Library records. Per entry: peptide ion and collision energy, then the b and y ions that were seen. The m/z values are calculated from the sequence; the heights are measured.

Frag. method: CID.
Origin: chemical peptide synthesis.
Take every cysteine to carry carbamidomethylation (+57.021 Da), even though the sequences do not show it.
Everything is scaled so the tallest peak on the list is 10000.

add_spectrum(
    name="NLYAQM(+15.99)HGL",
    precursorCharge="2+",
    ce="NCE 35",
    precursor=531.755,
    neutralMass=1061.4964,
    Mz=[189.123, 228.134, 237.112, 301.142, 326.182, 336.660, 391.198, 418.192, 437.697, 462.235, 466.208, 473.218, 474.734, 590.293, 601.276, 672.313, 737.329, 835.377, 874.388, 931.409, 948.461],
    relInt=[18, 2328, 7, 22, 228, 19, 3374, 2008, 76, 693, 555, 730, 1030, 213, 1282, 5269, 102, 10000, 41, 15, 28],
    annotation=["y2", "b2", "y4++", "y5++", "y3", "y6++", "b3", "y7++", "b7++", "b4", "b8++", "y4", "y8++", "b5", "y5", "y6", "b6", "y7", "b7", "b8", "y8"]
)

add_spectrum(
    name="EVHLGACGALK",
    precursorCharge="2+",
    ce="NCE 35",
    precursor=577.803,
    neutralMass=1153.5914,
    Mz=[229.118, 260.197, 268.645, 274.647, 304.164, 331.234, 338.676, 366.177, 388.255, 395.218, 412.690, 448.208, 463.747, 479.261, 504.750, 513.282, 536.283, 548.286, 607.320, 619.323, 676.345, 767.350, 789.429, 895.409, 926.488, 1008.493],
    relInt=[71, 197, 26, 33, 84, 106, 73, 2273, 408, 105, 73, 126, 10000, 2224, 134, 2411, 399, 809, 282, 733, 7280, 158, 4067, 428, 602, 679],
    annotation=["b2", "y2", "b5++", "y5++", "b6++", "y3", "y7++", "b3", "y4", "y8++", "b8++", "b9++", "y9++", "b4", "b10++", "y10++", "b5", "y5", "b6", "y6", "y7", "b7", "y8", "b9", "y9", "b10"]
)

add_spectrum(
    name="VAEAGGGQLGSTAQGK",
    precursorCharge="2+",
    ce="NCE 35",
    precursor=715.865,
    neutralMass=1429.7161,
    Mz=[204.134, 300.155, 332.193, 371.193, 381.211, 403.230, 428.214, 445.241, 473.751, 485.235, 502.262, 504.278, 530.773, 542.257, 566.291, 591.310, 630.813, 648.331, 666.331, 670.315, 761.415, 783.400, 840.421, 889.474, 927.453, 946.495, 1003.517, 1028.501, 1060.538, 1099.538, 1131.575, 1227.596, 1260.618, 1284.618, 1331.655],
    relInt=[400, 1047, 1078, 1584, 17, 2302, 602, 75, 289, 854, 270, 1803, 812, 621, 2632, 2993, 6372, 10000, 1201, 2854, 4968, 5249, 1399, 1272, 842, 2322, 3870, 1621, 7378, 1664, 3391, 3892, 594, 551, 60],
    annotation=["y2", "b3", "y3", "b4", "y8++", "y4", "b5", "y9++", "y10++", "b6", "y11++", "y5", "y12++", "b7", "y13++", "y6", "y14++", "y7", "y15++", "b8", "y8", "b9", "b10", "y9", "b11", "y10", "y11", "b12", "y12", "b13", "y13", "b14", "y14", "b15", "y15"]
)

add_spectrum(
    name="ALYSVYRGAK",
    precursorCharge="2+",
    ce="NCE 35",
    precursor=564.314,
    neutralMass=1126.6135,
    Mz=[185.128, 218.150, 275.171, 297.672, 347.206, 348.192, 390.722, 427.232, 431.272, 435.224, 455.743, 472.253, 491.261, 528.795, 534.292, 594.336, 693.404, 697.356, 780.436, 853.457, 910.478, 943.500, 981.515, 1056.584],
    relInt=[476, 59, 451, 12, 133, 386, 717, 18, 539, 416, 51, 10000, 94, 1625, 300, 3123, 1888, 19, 4478, 544, 186, 2944, 1271, 18],
    annotation=["b2", "y2", "y3", "y5++", "y6++", "b3", "y7++", "b7++", "y4", "b4", "b8++", "y8++", "b9++", "y9++", "b5", "y5", "y6", "b6", "y7", "b7", "b8", "y8", "b9", "y9"]
)

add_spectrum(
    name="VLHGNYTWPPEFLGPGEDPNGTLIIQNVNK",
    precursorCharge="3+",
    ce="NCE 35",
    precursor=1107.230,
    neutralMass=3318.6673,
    Mz=[342.677, 350.219, 358.208, 360.224, 393.201, 407.240, 471.293, 474.267, 486.240, 521.283, 534.767, 550.327, 583.293, 602.326, 607.349, 655.875, 684.346, 713.388, 715.410, 721.349, 785.394, 828.494, 940.000, 941.578, 971.473, 1005.473, 1042.625, 1054.000, 1068.526, 1078.055, 1099.647, 1213.690, 1268.148, 1294.621, 1310.743, 1318.671, 1425.770, 1441.690, 1485.735, 1554.265, 1554.774, 1554.812, 1587.288, 1611.795, 1611.834, 1708.848, 1708.886, 1765.870, 1765.908, 1878.992, 1894.912],
    relInt=[52, 35, 6, 54, 3, 24, 96, 336, 7, 64, 5, 41, 64, 925, 17, 904, 332, 247, 1755, 159, 347, 1091, 798, 857, 10000, 616, 314, 180, 354, 138, 283, 152, 499, 1868, 3484, 270, 1302, 512, 101, 51, 2474, 2474, 175, 1587, 1587, 340, 340, 697, 697, 91, 119],
    annotation=["b6++", "b3", "y6++", "y3", "b7++", "b4", "y8++", "y4", "b8++", "b5", "b9++", "y10++", "b10++", "y5", "y11++", "y12++", "b6", "y13++", "y6", "b12++", "b7", "y7", "y18++", "y8", "b8", "b18++", "y9", "b19++", "b9", "y20++", "y10", "y11", "y23++", "b11", "y12", "y24++", "y13", "b12", "y27++", "y28++", "b13", "y14", "b29++", "b14", "y15", "b15", "y16", "b16", "y17", "y18", "b17"]
)

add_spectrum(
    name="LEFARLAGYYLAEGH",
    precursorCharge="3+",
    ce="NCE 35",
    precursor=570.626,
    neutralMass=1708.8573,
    Mz=[207.093, 213.098, 243.134, 263.635, 342.141, 345.166, 390.202, 401.235, 413.178, 429.745, 455.209, 461.239, 490.727, 511.277, 526.262, 592.809, 617.341, 625.320, 649.351, 660.838, 684.869, 689.325, 730.425, 734.373, 749.390, 777.901, 798.894, 801.462, 852.389, 858.483, 909.410, 980.447, 1021.547, 1093.531, 1184.610],
    relInt=[59, 337, 1520, 179, 783, 580, 254, 597, 2047, 415, 1165, 845, 1093, 1270, 4756, 1971, 645, 526, 2056, 920, 641, 1597, 641, 10000, 338, 1885, 1508, 334, 390, 288, 864, 70, 606, 32, 280],
    annotation=["y4++", "y2", "b2", "y5++", "y3", "y6++", "b3", "b7++", "y4", "b8++", "y8++", "b4", "y9++", "b9++", "y5", "b10++", "b5", "y11++", "b11++", "y12++", "b12++", "y6", "b6", "y13++", "b13++", "b14++", "y14++", "b7", "y7", "b8", "y8", "y9", "b9", "y10", "b10"]
)

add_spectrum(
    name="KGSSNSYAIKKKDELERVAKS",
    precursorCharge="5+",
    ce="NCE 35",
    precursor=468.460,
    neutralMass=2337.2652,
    Mz=[137.081, 153.095, 180.598, 186.124, 187.455, 230.470, 234.145, 237.619, 268.164, 273.156, 281.135, 305.182, 311.178, 345.201, 346.186, 349.521, 360.188, 362.667, 392.219, 398.185, 401.743, 431.582, 434.917, 454.727, 474.231, 477.616, 512.939, 515.310, 518.775, 523.777, 550.633, 560.352, 561.263, 582.822, 587.825, 593.648, 645.681, 646.870, 651.872, 660.369, 678.704, 689.380, 689.394, 702.383, 715.920, 724.326, 737.397, 768.904, 772.462, 795.363, 802.478, 825.446, 889.512, 889.968, 908.447, 931.521, 933.028, 1017.553, 1036.542, 1046.548, 1174.643],
    relInt=[60, 8, 16, 99, 26, 14, 76, 74, 23, 159, 656, 165, 12, 209, 48, 55, 274, 114, 545, 68, 556, 1008, 455, 1108, 446, 659, 1111, 4795, 306, 1433, 622, 134, 2412, 567, 1428, 10000, 24, 48, 665, 698, 109, 1361, 1361, 479, 474, 309, 12, 15, 158, 166, 50, 6, 23, 23, 68, 29, 33, 4, 13, 19, 5],
    annotation=["b3++", "y3++", "b4++", "b2", "y5+++", "y6+++", "y2", "b5++", "y7+++", "b3", "b6++", "y3", "y8+++", "y6++", "b10+++", "y9+++", "b4", "b7++", "y10+++", "b8++", "y7++", "b12+++", "y11+++", "b9++", "b5", "y12+++", "b14+++", "y13+++", "b10++", "y9++", "b15+++", "y5", "b6", "b11++", "y10++", "b16+++", "b17+++", "b12++", "y11++", "y17+++", "b18+++", "y18+++", "y6", "b19+++", "y12++", "b7", "y20+++", "b14++", "y13++", "b8", "y7", "b15++", "y15++", "b16++", "b9", "y8", "y16++", "b18++", "b10", "y9", "y10"]
)

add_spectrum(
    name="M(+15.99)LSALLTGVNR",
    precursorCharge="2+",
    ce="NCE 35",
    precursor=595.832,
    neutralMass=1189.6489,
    Mz=[175.119, 261.127, 273.653, 289.162, 330.195, 348.159, 388.230, 419.196, 422.256, 445.252, 465.772, 532.280, 546.299, 645.364, 659.383, 746.412, 772.468, 803.433, 843.505, 902.502, 930.537, 1016.544, 1043.621],
    relInt=[151, 3521, 126, 1987, 681, 1265, 1083, 1194, 37, 8032, 159, 4600, 10000, 4006, 9346, 3528, 5464, 641, 4810, 1512, 7993, 503, 258],
    annotation=["y1", "b2", "y5++", "y2", "y6++", "b3", "y3", "b4", "y8++", "y4", "y9++", "b5", "y5", "b6", "y6", "b7", "y7", "b8", "y8", "b9", "y9", "b10", "y10"]
)

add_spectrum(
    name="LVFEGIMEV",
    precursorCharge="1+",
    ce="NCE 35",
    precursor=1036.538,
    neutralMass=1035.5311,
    Mz=[360.228, 378.169, 489.271, 491.253, 546.292, 548.275, 659.376, 677.317, 790.417, 824.386, 919.459, 923.454],
    relInt=[21, 187, 127, 180, 978, 253, 4558, 1769, 4497, 2979, 10000, 87],
    annotation=["b3", "y3", "b4", "y4", "b5", "y5", "b6", "y6", "b7", "y7", "b8", "y8"]
)

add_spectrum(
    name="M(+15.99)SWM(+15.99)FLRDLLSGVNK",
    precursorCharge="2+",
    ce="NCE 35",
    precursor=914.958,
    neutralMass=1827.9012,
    Mz=[261.156, 360.224, 417.246, 421.154, 423.240, 492.725, 501.291, 504.278, 550.239, 568.189, 606.781, 617.362, 631.367, 663.323, 706.839, 715.258, 730.446, 735.349, 784.884, 797.924, 828.342, 841.440, 841.905, 845.473, 984.443, 1001.574, 1099.470, 1114.658, 1212.554, 1261.726, 1325.638, 1408.762, 1412.670, 1469.692, 1568.760, 1681.873, 1682.803],
    relInt=[171, 159, 435, 449, 238, 295, 67, 1065, 244, 1550, 325, 852, 10000, 486, 370, 394, 1440, 436, 2004, 575, 817, 655, 655, 714, 395, 615, 636, 610, 379, 907, 1509, 246, 529, 253, 804, 190, 222],
    annotation=["y2", "y3", "y4", "b3", "y8++", "b7++", "y9++", "y5", "b8++", "b4", "b9++", "y6", "y11++", "b10++", "b11++", "b5", "y7", "b12++", "b13++", "y13++", "b6", "y14++", "b14++", "y8", "b7", "y9", "b8", "y10", "b9", "y11", "b10", "y12", "b11", "b12", "b13", "y14", "b14"]
)

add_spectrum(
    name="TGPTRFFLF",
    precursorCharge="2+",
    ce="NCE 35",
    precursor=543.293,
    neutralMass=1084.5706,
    Mz=[159.076, 166.086, 256.129, 257.143, 279.170, 330.677, 357.177, 365.208, 404.211, 415.732, 426.239, 460.753, 464.258, 492.769, 513.278, 573.307, 660.346, 729.408, 807.415, 830.456, 920.499, 927.509, 984.530],
    relInt=[49, 920, 55, 8, 2620, 26, 56, 12, 558, 39, 271, 5342, 10000, 771, 1245, 352, 881, 386, 4773, 201, 3694, 621, 72],
    annotation=["b2", "y1", "b3", "b5++", "y2", "b6++", "b4", "y5++", "b7++", "y6++", "y3", "b8++", "y7++", "y8++", "b5", "y4", "b6", "y5", "b7", "y6", "b8", "y7", "y8"]
)

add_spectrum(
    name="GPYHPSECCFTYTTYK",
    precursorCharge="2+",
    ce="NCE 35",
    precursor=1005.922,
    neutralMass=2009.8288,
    Mz=[310.176, 318.145, 411.224, 455.204, 464.685, 512.271, 542.244, 544.700, 552.257, 618.234, 622.260, 639.289, 668.758, 675.335, 686.781, 730.297, 750.290, 768.331, 776.383, 800.813, 851.337, 923.451, 928.885, 932.869, 1083.482, 1088.392, 1235.461, 1243.512, 1336.509, 1372.555, 1459.587, 1499.572, 1556.640, 1600.620, 1693.698, 1701.667, 1856.762, 1864.731],
    relInt=[151, 29, 274, 2009, 3, 484, 8, 12, 195, 32, 42, 124, 71, 457, 12, 16, 255, 518, 427, 96, 181, 463, 656, 103, 328, 202, 474, 963, 469, 430, 1306, 829, 10000, 438, 396, 358, 109, 177],
    annotation=["y2", "b3", "y3", "b4", "b8++", "y4", "y8++", "b9++", "b5", "b10++", "y9++", "b6", "b11++", "y5", "y10++", "y11++", "b12++", "b7", "y6", "b13++", "b14++", "y7", "y14++", "b15++", "y8", "b9", "b10", "y9", "b11", "y10", "y11", "b12", "y12", "b13", "y13", "b14", "y14", "b15"]
)

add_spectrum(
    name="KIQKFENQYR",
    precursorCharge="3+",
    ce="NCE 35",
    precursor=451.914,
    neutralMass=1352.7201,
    Mz=[169.595, 175.119, 233.624, 242.186, 290.646, 323.208, 338.182, 355.167, 370.245, 387.729, 428.701, 444.751, 466.241, 492.749, 498.340, 508.780, 556.778, 580.284, 590.311, 613.320, 645.408, 709.326, 774.451, 856.395, 888.494, 984.490, 1016.552, 1112.548],
    relInt=[6, 478, 54, 679, 116, 176, 1595, 69, 641, 393, 796, 70, 1213, 1713, 406, 119, 3323, 2321, 97, 10000, 42, 957, 105, 1272, 52, 537, 6, 2],
    annotation=["y2++", "y1", "y3++", "b2", "y4++", "b5++", "y2", "y5++", "b3", "b6++", "y6++", "b7++", "y3", "y7++", "b4", "b8++", "y8++", "y4", "b9++", "y9++", "b5", "y5", "b6", "y6", "b7", "y7", "b8", "y8"]
)

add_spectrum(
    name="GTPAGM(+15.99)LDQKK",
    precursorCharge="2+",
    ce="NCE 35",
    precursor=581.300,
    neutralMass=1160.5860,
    Mz=[256.129, 275.208, 316.192, 327.166, 384.188, 403.266, 418.221, 453.739, 502.266, 508.247, 518.293, 531.223, 552.790, 631.377, 644.307, 759.334, 778.413, 835.434, 887.393, 906.471, 1003.524, 1015.488, 1104.572],
    relInt=[9, 43, 3, 89, 13, 382, 68, 48, 10000, 37, 132, 87, 126, 132, 37, 272, 94, 497, 66, 181, 409, 156, 2],
    annotation=["b3", "y2", "y5++", "b4", "b5", "y3", "y7++", "y8++", "y9++", "b10++", "y4", "b6", "y10++", "y5", "b7", "b8", "y6", "y7", "b9", "y8", "y9", "b10", "y10"]
)